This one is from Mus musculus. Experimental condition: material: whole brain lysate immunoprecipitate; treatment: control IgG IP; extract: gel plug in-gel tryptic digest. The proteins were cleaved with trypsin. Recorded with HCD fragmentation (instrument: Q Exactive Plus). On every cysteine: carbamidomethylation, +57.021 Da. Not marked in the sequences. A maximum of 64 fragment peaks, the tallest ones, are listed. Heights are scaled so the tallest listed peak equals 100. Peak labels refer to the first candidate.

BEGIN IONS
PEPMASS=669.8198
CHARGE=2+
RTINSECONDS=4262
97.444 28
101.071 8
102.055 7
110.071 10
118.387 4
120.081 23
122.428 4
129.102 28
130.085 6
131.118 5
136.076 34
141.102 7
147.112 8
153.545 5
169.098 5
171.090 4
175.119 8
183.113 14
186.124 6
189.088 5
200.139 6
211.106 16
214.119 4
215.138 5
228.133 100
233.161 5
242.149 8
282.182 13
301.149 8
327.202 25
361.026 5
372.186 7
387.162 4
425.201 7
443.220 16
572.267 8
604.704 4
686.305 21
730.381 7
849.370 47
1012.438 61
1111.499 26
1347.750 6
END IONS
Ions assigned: 147.11 y(1) | 301.15 y(3) | 372.19 y(4) | 443.22 y(5) | 572.27 y(6) | 686.31 y(7) | 849.37 y(8) | 1012.44 y(9) | 1111.50 y(10) | 228.13 b(2) | 327.20 b(3) | 129.10 y(1)-H2O | 130.09 y(1)-NH3 | 211.11 b(2)-NH3 | 200.14 a(2) | 186.12 int NV-CO | 214.12 int NV | 102.06 E immonium | 136.08 Y immonium
Matches: {"INVYYNEAAGN[Ammonia-loss]K": "75%"}
Neutral mass: 1337.625 Da